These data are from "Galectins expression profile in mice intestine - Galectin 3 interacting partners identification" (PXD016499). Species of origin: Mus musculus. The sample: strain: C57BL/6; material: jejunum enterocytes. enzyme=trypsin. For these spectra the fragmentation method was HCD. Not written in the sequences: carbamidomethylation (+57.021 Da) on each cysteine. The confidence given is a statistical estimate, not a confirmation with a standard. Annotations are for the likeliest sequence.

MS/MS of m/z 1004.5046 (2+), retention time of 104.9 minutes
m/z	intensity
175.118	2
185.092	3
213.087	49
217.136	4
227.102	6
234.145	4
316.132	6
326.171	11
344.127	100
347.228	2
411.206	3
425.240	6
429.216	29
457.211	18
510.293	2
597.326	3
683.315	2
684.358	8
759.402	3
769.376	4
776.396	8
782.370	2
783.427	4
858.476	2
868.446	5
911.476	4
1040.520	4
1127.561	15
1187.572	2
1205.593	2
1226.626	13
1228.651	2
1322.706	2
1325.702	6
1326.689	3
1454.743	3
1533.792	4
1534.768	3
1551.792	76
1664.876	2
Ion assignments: 185.092: a2, 213.087: b2, 227.102: internal PE, 234.145: y2, 316.132: a3, 326.171: internal PEV, 344.127: b3, 347.228: y3, 425.240: internal PEVV, 429.216: a4, 457.211: b4, 510.293: y4, 597.326: y5, 683.315: b6, 684.358: y6, 776.396: y14^2, 782.370: b7, 783.427: y7, 911.476: y8, 1040.520: y9, 1127.561: y10, 1226.626: y11, 1325.702: y12, 1454.743: y13, 1533.792: y14-H2O, 1534.768: y14-NH3, 1551.792: y14, 1664.876: y15
Proposed peptide: PDMIPEVVSEQVSSYLSK (prob. 0.99)
Modified residues: none
Explained intensity: 92%
Bonds covered: 15 of 17
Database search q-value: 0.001
Protein match: Cytosolic non-specific dipeptidase (Cndp2, Q9D1A2)
Residues: 346-363
Protein's organism: Mus musculus
Measured neutral mass: 2006.995 Da